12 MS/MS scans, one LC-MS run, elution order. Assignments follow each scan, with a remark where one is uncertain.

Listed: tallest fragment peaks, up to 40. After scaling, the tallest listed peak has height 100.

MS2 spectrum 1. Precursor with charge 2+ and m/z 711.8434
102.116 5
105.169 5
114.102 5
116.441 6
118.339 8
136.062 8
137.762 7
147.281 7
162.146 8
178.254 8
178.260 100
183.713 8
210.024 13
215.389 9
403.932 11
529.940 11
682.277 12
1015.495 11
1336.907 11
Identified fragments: none
Peptide: not identified

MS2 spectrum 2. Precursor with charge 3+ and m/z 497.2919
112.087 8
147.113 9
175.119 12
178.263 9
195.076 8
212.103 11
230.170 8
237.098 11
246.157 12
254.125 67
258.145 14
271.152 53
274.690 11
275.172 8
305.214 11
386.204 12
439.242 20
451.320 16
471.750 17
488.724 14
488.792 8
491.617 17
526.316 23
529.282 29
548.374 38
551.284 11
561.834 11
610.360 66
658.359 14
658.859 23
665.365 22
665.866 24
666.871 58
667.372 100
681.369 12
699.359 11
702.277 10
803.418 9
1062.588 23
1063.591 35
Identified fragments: none
Peptide: unknown

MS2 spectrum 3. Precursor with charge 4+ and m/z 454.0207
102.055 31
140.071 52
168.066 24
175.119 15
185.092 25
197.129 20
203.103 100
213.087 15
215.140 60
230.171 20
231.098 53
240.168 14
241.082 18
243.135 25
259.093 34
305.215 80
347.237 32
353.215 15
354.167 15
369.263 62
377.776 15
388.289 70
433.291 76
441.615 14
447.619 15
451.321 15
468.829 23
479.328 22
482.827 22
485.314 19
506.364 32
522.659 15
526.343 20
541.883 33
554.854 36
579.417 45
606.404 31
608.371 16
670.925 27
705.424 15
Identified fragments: none
Peptide: none found

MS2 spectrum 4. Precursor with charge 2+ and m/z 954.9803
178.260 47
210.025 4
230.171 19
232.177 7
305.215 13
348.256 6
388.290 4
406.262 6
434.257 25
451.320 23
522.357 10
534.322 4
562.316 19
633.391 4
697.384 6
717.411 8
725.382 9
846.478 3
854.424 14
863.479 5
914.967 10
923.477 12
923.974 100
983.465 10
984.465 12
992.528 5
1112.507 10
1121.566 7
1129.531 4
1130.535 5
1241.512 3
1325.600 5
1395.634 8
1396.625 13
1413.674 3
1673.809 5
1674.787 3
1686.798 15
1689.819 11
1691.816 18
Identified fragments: none
Peptide: unidentified

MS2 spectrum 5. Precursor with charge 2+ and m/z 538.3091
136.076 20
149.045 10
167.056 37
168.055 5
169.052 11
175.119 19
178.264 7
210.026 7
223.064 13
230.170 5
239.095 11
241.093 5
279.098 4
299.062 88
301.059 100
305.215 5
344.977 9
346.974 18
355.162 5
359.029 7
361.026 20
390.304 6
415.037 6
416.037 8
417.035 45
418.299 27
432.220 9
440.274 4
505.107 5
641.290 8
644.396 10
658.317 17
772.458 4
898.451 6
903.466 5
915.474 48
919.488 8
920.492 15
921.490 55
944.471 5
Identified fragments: none
Peptide: none found

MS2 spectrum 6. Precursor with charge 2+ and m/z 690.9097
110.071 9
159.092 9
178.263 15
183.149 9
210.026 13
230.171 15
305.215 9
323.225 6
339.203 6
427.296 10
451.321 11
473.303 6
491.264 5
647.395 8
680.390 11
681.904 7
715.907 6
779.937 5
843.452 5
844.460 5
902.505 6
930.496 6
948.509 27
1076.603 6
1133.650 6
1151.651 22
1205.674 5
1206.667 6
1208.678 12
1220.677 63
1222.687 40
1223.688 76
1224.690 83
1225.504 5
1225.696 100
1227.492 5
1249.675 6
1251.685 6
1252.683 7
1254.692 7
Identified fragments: none
Peptide: not identified

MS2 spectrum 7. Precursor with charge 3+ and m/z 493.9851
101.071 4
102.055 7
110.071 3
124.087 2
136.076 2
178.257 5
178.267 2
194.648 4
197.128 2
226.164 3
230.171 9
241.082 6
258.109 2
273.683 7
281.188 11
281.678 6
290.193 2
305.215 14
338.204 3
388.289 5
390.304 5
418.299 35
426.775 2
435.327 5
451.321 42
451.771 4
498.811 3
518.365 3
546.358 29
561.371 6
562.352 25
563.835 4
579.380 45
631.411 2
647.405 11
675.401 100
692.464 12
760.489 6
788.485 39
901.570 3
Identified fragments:
mz,ion
101.071,Imm-Q
102.055,Imm-E
226.164,y(1) 2+
258.109,int(QE)
281.678,y(2)-NH3 2+
290.193,y(2) 2+
305.215,tag ion
390.304,a(1)
418.299,b(1)
451.321,y(1)
518.365,a(2)
546.358,b(2)
561.371,y(2)-H2O
562.352,y(2)-NH3
579.380,y(2)
647.405,a(3)
675.401,b(3)
692.464,y(3)
760.489,a(4)
788.485,b(4)
901.570,b(5)
Peptide: [TMTpro]-LQELIQK[TMTpro]
ID confidence: probable, 85%
Alternative assignments: none
Order not fixed by the main ion series: none

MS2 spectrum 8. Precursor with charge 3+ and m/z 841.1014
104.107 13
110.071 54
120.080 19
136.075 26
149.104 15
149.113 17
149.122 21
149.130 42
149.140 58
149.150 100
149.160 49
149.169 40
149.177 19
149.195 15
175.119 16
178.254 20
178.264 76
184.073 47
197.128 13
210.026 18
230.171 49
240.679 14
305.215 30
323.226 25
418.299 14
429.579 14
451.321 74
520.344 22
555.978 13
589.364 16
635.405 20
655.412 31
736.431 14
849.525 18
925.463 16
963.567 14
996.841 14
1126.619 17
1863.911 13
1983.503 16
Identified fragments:
mz,ion
110.071,Imm-H
120.080,Imm-F
136.075,Imm-Y
305.215,tag ion
418.299,b(1)
451.321,y(1)
589.364,b(3)
655.412,y(3)
736.431,b(4)
849.525,b(5)
963.567,b(6)
1126.619,b(7)
Peptide: [TMTpro]-IGNFLNYGSHTGDADGFK[TMTpro]
ID confidence: favoured, 80%
Alternative assignments: none

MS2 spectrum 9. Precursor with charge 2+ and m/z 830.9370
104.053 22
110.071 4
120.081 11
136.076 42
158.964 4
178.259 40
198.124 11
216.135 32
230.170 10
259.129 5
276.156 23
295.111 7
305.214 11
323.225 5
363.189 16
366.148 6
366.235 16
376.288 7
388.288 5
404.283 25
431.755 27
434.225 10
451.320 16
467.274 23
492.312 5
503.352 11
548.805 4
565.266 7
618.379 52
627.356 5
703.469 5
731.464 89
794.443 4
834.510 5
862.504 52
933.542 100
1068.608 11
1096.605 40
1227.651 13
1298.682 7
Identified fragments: none
Peptide: no reliable match

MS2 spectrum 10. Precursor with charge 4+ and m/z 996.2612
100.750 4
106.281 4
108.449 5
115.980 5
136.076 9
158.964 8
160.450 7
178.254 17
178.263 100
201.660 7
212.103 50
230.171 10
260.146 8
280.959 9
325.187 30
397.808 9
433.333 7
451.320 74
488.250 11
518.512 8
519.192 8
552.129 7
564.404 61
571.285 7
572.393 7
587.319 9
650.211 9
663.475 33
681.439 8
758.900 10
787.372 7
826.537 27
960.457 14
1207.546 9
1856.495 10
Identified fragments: none
Peptide: none found

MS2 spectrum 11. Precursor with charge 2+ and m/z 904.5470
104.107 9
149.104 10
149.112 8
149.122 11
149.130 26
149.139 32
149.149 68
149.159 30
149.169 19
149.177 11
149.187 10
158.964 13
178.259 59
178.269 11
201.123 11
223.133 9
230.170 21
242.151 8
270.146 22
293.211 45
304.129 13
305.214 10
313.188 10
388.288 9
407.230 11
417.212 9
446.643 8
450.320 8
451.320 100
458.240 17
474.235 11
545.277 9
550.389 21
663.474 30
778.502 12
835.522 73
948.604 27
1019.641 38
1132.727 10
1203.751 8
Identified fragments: none
Peptide: no peptide assigned

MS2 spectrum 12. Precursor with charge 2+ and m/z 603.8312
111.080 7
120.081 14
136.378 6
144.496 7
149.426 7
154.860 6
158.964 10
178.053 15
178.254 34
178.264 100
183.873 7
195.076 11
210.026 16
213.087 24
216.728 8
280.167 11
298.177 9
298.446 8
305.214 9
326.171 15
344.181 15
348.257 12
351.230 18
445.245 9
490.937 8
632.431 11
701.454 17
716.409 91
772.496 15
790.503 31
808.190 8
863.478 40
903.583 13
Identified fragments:
mz,ion
120.081,Imm-F
213.087,b(2)-H2O
280.167,int(PSL-H2O)
298.177,int(PSL)
326.171,b(3)-H2O
344.181,b(3)
445.245,int(LFPS)
716.409,y(6)
863.478,y(7)
Peptide: [Acetyl]-STLFPSLFPR
ID confidence: uncertain, 60%
Alternative assignments: none

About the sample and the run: The sample was taken from Mus musculus. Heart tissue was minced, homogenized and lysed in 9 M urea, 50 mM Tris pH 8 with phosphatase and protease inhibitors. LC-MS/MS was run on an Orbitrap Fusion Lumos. Sample conditions: material: heart. Peptides were produced with trypsin as the protease. Acquisition: HCD on Orbitrap Fusion Lumos.